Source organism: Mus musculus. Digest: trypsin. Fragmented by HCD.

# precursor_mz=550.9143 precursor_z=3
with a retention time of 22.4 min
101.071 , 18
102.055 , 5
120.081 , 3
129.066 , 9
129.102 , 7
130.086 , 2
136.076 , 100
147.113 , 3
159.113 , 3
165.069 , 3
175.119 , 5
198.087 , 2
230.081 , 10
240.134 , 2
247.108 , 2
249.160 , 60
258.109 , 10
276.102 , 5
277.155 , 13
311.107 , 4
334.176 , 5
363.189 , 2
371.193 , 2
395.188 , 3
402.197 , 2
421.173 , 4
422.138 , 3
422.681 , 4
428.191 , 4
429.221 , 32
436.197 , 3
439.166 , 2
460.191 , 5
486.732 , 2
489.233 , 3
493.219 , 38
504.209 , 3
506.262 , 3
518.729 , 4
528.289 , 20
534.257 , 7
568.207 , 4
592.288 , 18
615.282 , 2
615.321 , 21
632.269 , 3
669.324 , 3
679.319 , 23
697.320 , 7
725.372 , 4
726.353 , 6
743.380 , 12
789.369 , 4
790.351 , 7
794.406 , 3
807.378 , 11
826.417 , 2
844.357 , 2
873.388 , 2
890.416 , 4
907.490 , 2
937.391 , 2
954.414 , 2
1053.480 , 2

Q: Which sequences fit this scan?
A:
- YLGAEYM[+15.9949]QSVGNM[+15.9949]R 99%

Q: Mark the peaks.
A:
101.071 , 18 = immonium Q
102.055 , 5 = immonium E
120.081 , 3 = ?
129.066 , 9 = internal GA
129.102 , 7 = ?
130.086 , 2 = ?
136.076 , 100 = immonium Y
147.113 , 3 = ?
159.113 , 3 = ?
165.069 , 3 = ?
175.119 , 5 = y1
198.087 , 2 = ?
230.081 , 10 = ?
240.134 , 2 = ?
247.108 , 2 = ?
249.160 , 60 = a2
258.109 , 10 = internal GAE
276.102 , 5 = internal M[+15.9949]Q
277.155 , 13 = b2
311.107 , 4 = internal YM[+15.9949]
334.176 , 5 = b3
363.189 , 2 = ?
371.193 , 2 = internal LGAE
395.188 , 3 = y7-H2O++
402.197 , 2 = ?
421.173 , 4 = internal GAEY
422.138 , 3 = ?
422.681 , 4 = ?
428.191 , 4 = ?
429.221 , 32 = y4-CH4SO
436.197 , 3 = y3
439.166 , 2 = internal YM[+15.9949]Q
460.191 , 5 = ?
486.732 , 2 = ?
489.233 , 3 = ?
493.219 , 38 = y4
504.209 , 3 = ?
506.262 , 3 = a5
518.729 , 4 = ?
528.289 , 20 = y5-CH4SO
534.257 , 7 = b5
568.207 , 4 = internal EYM[+15.9949]Q
592.288 , 18 = y5
615.282 , 2 = ?
615.321 , 21 = y6-CH4SO
632.269 , 3 = ?
669.324 , 3 = a6
679.319 , 23 = y6
697.320 , 7 = b6
725.372 , 4 = ?
726.353 , 6 = ?
743.380 , 12 = y7-CH4SO
789.369 , 4 = y7-H2O
790.351 , 7 = y7-NH3
794.406 , 3 = ?
807.378 , 11 = y7
826.417 , 2 = ?
844.357 , 2 = b7
873.388 , 2 = ?
890.416 , 4 = y8-CH4SO
907.490 , 2 = ?
937.391 , 2 = y8-NH3
954.414 , 2 = y8
1053.480 , 2 = y9-CH4SO

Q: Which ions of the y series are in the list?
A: y1, y3, y4, y5, y6, y7 and y8.

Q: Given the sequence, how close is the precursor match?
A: Error in ppm: +2.0 (calculated m/z 550.9132).

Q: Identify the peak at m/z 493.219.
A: The signal at m/z 493.219 is annotated y4: the last 4 residues (GNMR), charge 1+.